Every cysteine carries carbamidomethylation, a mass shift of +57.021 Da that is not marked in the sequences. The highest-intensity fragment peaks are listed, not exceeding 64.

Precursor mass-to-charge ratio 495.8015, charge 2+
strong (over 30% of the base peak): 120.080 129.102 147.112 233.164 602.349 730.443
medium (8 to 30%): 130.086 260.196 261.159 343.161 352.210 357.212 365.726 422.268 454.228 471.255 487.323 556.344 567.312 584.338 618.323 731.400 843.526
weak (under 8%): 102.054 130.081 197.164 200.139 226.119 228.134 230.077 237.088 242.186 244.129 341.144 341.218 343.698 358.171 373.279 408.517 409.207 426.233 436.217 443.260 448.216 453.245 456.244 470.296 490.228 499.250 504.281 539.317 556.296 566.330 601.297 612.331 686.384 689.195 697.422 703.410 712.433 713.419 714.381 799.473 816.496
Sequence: FLKDNLIK (confidence 99%)
Precursor mass error: -2.5 ppm; Backbone bonds with an ion: 7 of 7; Protein: GCN5-related N-acetyltransferase (Fjoh_2015, A5FIB9); Protein positions: 71-78; Taxon: Flavobacterium johnsoniae; Precursor neutral mass: 989.588 Da
Peaks accounted for:
| m/z | ion |
|---|---|
| 147.112 | y1 |
| 260.196 | y2 |
| 373.279 | y3 |
| 487.323 | y4 |
| 602.349 | y5 |
| 730.443 | y6 |
| 365.726 | y6^2+ |
| 843.526 | y7 |
| 422.268 | y7^2+ |
| 261.159 | b2 |
| 504.281 | b4 |
| 618.323 | b5 |
| 731.400 | b6 |
| 129.102 | y1-H2O |
| 130.086 | y1-NH3 |
| 242.186 | y2-H2O |
| 470.296 | y4-NH3 |
| 584.338 | y5-H2O |
| 712.433 | y6-H2O |
| 713.419 | y6-NH3 |
| 357.212 | y6-NH3^2+ |
| 244.129 | b4-NH3^2+ |
| 601.297 | b5-NH3 |
| 714.381 | b6-NH3 |
| 233.164 | a2 |
| 703.410 | a6 |
| 200.139 | internal NL-CO |
| 228.134 | internal NL |
| 230.077 | internal DN |
| 341.218 | internal NLI |
| 343.161 | internal DNL |
| 358.171 | internal KDN |
| 456.244 | internal DNLI |
| 471.255 | internal LKDN |
| 120.080 | F immonium |

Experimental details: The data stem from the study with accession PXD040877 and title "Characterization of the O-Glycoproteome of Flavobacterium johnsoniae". The biological source of the sample is Flavobacterium johnsoniae UW101. Sample conditions: strain: UW101; extract: SDS-PAGE gel bands, trypsin digest. Proteolytic enzyme: trypsin. Mass spectrometer used: Orbitrap Fusion Lumos.